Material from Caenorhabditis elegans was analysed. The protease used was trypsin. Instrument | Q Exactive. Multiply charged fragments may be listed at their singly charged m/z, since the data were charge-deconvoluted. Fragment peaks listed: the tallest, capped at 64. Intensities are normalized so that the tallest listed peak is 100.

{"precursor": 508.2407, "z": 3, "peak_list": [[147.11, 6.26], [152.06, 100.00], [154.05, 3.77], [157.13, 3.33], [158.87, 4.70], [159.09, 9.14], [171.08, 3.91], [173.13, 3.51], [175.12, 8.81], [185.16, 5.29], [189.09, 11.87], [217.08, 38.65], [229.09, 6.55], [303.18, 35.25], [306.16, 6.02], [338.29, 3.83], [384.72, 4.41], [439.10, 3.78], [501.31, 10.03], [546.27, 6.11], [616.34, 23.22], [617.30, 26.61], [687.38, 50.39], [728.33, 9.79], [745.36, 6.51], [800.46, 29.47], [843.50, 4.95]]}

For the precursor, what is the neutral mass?
Subtract 1.00728 from the m/z and multiply the result by 3: 1521.700 Da.

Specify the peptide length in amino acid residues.
13 residues long.

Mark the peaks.
  175.12 y1
  303.18 y2
  546.27 y4
  617.30 y5
  745.36 y6
  229.09 b2
  728.33 y6-NH3

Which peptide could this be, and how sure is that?
1) NNTVAFMQAQDQR [99%]

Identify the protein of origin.
Calponin-like protein OV9M (clik-1, Q23050), residues 308 to 320.

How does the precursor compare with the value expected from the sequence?
The calculated m/z is 508.2404, so the error is +0.6 ppm.

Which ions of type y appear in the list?
y1, y2, y4, y5 and y6.

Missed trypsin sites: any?
No, none.